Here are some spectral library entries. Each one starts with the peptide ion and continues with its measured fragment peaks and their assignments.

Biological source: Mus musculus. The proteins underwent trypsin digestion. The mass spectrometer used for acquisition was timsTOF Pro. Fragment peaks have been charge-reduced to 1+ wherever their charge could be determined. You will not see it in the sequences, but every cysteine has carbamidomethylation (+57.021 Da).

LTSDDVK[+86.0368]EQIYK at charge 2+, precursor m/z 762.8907
473.192(1.1)
532.232(1.2) = b5
551.322(1.5) = y4
595.272(1.3)
613.286(1.9) = b6-H2O
680.363(2.9) = y5
697.335(1.7) = y11-H2O 2+
700.374(1.1)
706.348(9.6) = y11 2+
730.378(1.5)
733.851(3.2)
745.389(2.5)
753.887(8.3) = precursor-H2O 2+
764.835(2.1)
764.864(4.1)
845.418(1.4) = b7
894.494(8.1) = y6
974.458(1.5) = b8
981.141(1.0)
993.567(1.5) = y7
1167.532(1.1)
1223.613(4.0) = y9
1292.648(2.5) = y10-H2O
1310.646(36.1) = y10
1507.648(1.2)
1524.776(100.0) = precursor
1526.649(1.9)
Estimated probability: 90%

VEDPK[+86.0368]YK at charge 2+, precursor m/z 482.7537
201.124(2.3) = a2
229.115(1.4) = b2
246.041(2.0)
284.196(1.5) = int PK[+86.0368]-CO
288.195(1.9)
310.176(1.7) = y2
312.189(2.0) = int PK[+86.0368]
344.148(3.9) = b3
364.188(1.3)
392.176(1.1)
410.132(1.7)
417.235(1.4)
427.216(1.5) = int DPK[+86.0368]
431.204(1.5)
435.714(1.9)
473.261(1.7)
473.752(4.7) = precursor-H2O 2+
516.324(1.6)
524.305(1.9) = y3
525.308(2.7)
549.269(1.3)
552.319(1.4)
566.168(1.2)
590.284(1.1) = int DPK[+86.0368]Y
603.345(1.4) = y4-H2O
621.360(63.3) = y4
648.357(2.3)
655.342(1.8) = b5
661.368(1.2)
681.325(1.2)
690.317(1.1)
719.356(1.2) = y5-NH3
731.384(1.2)
734.363(1.4)
736.389(100.0) = y5
763.431(2.0)
789.381(1.1)
819.388(1.2)
820.344(2.0)
828.467(1.1)
848.429(1.9)
850.448(1.1)
863.336(1.1)
864.458(1.3)
865.429(58.3) = y6
947.472(6.1)
964.496(57.7) = precursor
Estimated probability: 85%